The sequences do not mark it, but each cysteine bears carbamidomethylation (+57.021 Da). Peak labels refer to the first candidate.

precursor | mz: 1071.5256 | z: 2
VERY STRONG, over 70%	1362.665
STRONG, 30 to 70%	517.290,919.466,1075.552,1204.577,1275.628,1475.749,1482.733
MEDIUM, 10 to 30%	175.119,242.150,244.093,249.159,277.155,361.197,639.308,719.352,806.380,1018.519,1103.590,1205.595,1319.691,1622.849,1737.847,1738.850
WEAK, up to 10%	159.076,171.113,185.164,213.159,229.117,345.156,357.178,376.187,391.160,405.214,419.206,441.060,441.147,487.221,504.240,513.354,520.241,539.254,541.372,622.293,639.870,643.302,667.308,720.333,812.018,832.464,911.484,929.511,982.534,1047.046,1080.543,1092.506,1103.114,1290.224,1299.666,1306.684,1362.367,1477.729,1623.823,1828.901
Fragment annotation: y1+ +R = 175.119 | y2+ +W = 361.197 | y4+ +GV = 517.290 | y6+ +SD = 719.352 | y7+ +S = 806.380 | y8+ +L = 919.466 | y10+ +GV = 1075.552 | y12+ +AE = 1275.628 | y13+ +S = 1362.665 | y14+ +L = 1475.749 | y16+ +DF = 1737.847 | b2+ +YL = 277.155 | b3+ +Q = 405.214 | b4+ +D = 520.241 | b5+ +F = 667.308 | b11-H2O+ = 1205.595 | a2+ = 249.159 | int(SA) = 159.076 | int(VL-CO) = 185.164 | int(VL) = 213.159 | int(LQ) = 242.150 | int(QD) = 244.093 | int(LQD) = 357.178 | int(DFL) = 376.187 | int(QDF) = 391.160 | y16+ isotope = 1738.850
Candidates, best first:
1. YLQDFLSAEGVLSSDGVWR [confident]
Molecular formula: C97H144N24O31; Theoretical neutral mass: 2141.0429 Da; Precursor error: -2.9 ppm; Measured neutral mass: 2141.037 Da; Order not fixed by the main ion series: Y1-L2, A8-E9, G10-V11, S14-D15, G16-V17

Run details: Material from Homo sapiens was analysed. The sample: run type: fraction series; strain: Hep3B; material: cells; health: hepatocellular carcinoma; method: Q Exactive, data-dependent LC-MS/MS; fraction: fraction 14. Method used for fragmentation: HCD.